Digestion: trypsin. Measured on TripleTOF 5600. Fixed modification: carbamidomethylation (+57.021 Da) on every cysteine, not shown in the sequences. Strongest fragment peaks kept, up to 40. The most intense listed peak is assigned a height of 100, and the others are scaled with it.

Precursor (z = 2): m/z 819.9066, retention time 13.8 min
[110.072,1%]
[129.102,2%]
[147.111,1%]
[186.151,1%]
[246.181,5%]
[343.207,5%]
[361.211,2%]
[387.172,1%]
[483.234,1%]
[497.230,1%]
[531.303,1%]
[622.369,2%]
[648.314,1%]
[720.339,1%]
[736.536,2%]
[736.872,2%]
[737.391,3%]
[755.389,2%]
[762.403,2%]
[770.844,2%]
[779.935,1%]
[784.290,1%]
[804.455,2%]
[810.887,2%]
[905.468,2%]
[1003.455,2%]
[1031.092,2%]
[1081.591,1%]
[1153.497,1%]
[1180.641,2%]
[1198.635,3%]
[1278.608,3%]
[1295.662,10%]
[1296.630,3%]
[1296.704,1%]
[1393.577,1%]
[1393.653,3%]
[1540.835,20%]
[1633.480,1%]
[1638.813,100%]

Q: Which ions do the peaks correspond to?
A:
129.102: y1-H2O
147.111: y1
246.181: y2
343.207: b3
361.211: y3
531.303: y5
622.369: b6-H3PO4
720.339: b6
737.391: b7-H3PO4
804.455: y8
810.887: prec-H2O++
1003.455: b9-H2O
1180.641: b12-H3PO4
1198.635: y12-H3PO4
1278.608: b12
1295.662: b13-H3PO4
1296.630: y12
1393.653: b13
1638.813: prec

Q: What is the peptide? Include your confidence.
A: VSRPS(+79.97)LDSVSAVDVK, 0.95

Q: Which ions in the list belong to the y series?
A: y1, y2, y3, y5, y8 and y12.

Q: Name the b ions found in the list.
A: b3, b6, b12 and b13.

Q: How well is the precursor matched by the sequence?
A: The deviation from the calculated m/z of 819.9086 is -2.4 ppm.